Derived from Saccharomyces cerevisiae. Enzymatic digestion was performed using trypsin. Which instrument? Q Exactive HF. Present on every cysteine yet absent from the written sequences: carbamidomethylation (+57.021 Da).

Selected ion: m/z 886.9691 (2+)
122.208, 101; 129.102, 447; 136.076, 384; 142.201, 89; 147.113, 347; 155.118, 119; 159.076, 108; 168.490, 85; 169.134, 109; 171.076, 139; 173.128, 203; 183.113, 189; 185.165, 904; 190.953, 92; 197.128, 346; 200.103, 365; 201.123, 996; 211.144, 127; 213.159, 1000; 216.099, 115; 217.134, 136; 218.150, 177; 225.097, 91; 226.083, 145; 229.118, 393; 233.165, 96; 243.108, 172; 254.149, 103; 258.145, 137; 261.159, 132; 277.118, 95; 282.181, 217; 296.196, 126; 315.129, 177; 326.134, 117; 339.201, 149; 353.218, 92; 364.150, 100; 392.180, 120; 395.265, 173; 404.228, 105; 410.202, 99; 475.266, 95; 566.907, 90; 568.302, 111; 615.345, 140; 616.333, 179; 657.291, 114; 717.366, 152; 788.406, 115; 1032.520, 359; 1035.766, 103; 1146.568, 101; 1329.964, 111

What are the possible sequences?
IVVTVDNPFANQAWAK, 0.99

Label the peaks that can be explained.
213.159 b2, 201.123 y2-NH3, 185.165 a2, 129.102 y1-H2O, 200.103 internal QA, 1032.520 y9, 147.113 y1, 218.150 y2, 395.265 b4-H2O, 243.108 internal NQ, 717.366 y6, 788.406 y7, 404.228 y3, 1146.568 y10, 475.266 y4